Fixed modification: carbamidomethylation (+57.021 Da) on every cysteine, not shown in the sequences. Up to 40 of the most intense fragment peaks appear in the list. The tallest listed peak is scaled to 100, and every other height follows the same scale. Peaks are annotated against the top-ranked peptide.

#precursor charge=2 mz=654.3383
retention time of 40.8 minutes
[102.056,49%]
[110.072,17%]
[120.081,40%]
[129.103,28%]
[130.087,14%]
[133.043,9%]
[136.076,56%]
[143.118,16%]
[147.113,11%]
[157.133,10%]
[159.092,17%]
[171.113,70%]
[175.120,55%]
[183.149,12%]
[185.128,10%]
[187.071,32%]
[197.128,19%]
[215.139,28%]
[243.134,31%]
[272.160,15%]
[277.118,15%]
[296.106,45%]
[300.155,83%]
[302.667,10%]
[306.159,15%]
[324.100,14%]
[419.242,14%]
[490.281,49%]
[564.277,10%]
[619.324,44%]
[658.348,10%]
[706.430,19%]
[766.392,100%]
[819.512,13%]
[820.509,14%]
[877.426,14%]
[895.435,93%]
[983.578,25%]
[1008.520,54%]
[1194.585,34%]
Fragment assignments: 175.120 -> y1 | 306.159 -> y2 | 419.242 -> y3 | 490.281 -> y4 | 619.324 -> y5 | 766.392 -> y6 | 895.435 -> y7 | 1008.520 -> y8 | 1194.585 -> y10 | 171.113 -> b2 | 300.155 -> b3 | 877.426 -> y7-H2O | 143.118 -> a2 | 272.160 -> a3 | 157.133 -> int AL-CO | 185.128 -> int AL | 187.071 -> int GE | 215.139 -> int EL-CO | 243.134 -> int EL | 277.118 -> int EF | 102.056 -> Imm-E | 120.081 -> Imm-F
Sequence: LGELEFEALMR
Conf.: 0.99
Alternative assignments: none found
Molecular formula: C58H94N14O18S; Share of listed intensity explained: 72%; Taxon: Echinococcus multilocularis; Neutral mass: 1306.662 Da; Order taken from the database: none

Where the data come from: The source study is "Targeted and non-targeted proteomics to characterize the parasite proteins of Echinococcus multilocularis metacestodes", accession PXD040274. Biological source: Echinococcus multilocularis. Sample details: material: metacestode vesicle tissue; method: nanoLC C18, Q Exactive, data-dependent label-free. The proteins underwent trypsin digestion. The technique used to fragment the peptides was HCD.